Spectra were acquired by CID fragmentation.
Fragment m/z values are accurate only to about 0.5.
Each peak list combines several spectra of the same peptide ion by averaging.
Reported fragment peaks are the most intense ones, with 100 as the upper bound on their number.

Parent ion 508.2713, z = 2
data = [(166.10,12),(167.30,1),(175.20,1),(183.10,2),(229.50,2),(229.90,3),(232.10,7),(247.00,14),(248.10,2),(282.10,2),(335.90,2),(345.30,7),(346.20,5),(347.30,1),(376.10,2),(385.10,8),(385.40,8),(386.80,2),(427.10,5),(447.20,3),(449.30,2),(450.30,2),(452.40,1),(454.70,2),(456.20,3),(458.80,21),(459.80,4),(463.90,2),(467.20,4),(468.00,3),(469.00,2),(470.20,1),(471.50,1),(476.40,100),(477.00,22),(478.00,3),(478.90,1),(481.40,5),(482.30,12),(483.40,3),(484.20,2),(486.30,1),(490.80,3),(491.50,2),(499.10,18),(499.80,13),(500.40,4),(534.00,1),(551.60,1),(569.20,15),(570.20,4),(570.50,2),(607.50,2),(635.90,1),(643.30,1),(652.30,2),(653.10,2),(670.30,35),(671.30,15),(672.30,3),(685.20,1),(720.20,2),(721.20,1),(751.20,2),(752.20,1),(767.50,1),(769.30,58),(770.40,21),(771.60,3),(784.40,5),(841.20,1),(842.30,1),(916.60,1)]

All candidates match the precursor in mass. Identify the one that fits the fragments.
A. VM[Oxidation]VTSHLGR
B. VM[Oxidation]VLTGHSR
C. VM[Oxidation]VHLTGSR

Chosen: A (VM[Oxidation]VTSHLGR). Matched b and y ions stand at 17 for A, 11 for B and 11 for C.

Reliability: very high
Fragment assignments: 769.30 (y7), 670.30 (y6), 770.40 (y7 13C), 458.80 (y8^2+), 499.10 (precursor-H2O^2+), 569.20 (y5), 671.30 (b6), 247.00 (b2), 482.30 (y4), 385.40 (y7^2+), 232.10 (y2), 345.30 (y3), 784.40 (b7), 346.20 (b3), 570.20 (y5 13C), 672.30 (b6 13C), 447.20 (b4), 483.40 (y4 13C)